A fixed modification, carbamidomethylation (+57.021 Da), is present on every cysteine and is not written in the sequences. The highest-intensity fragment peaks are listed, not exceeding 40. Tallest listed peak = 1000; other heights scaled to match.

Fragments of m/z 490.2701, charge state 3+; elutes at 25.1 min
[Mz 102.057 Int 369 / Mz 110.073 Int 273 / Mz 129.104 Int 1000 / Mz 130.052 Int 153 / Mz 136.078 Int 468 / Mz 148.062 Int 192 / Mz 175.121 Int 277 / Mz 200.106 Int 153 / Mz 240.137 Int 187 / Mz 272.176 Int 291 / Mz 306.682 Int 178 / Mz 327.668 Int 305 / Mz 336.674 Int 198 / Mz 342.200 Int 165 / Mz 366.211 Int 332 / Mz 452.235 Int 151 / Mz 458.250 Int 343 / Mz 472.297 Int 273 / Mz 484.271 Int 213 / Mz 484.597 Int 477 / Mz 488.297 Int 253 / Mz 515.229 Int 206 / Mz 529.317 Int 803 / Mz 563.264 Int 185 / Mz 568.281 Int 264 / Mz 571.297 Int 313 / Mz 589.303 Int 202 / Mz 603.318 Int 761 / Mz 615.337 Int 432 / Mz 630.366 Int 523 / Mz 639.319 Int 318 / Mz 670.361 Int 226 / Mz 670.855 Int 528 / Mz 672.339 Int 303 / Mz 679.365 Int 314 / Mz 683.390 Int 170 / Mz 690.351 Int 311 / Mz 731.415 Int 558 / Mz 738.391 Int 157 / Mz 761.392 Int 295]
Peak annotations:
603.318 y5
731.415 y6
670.855 y12 2+
484.597 parent-NH3 3+
615.337 y11 2+
102.057 E immonium
366.211 y6 2+
639.319 b6
175.121 y1
568.281 b5
484.271 parent-H2O 3+
240.137 b2
738.391 b7
Top candidate: KQ(-nh3)AQEAVKDEAIR
Estimated confidence: 0.65
Not ruled out: KQAQ(-nh3)EAVKDEAIR - 0.10
Positional isomers that this scan does not fully resolve.

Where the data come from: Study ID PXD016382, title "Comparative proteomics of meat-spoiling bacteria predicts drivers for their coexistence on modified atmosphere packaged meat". Sample conditions: material: bacterial cells; medium: meat simulation medium; time: exponential growth phase. Enzymatic digestion was performed using trypsin. The peptide ions were fragmented by HCD; the mass spectrometer was Q Exactive HF-X.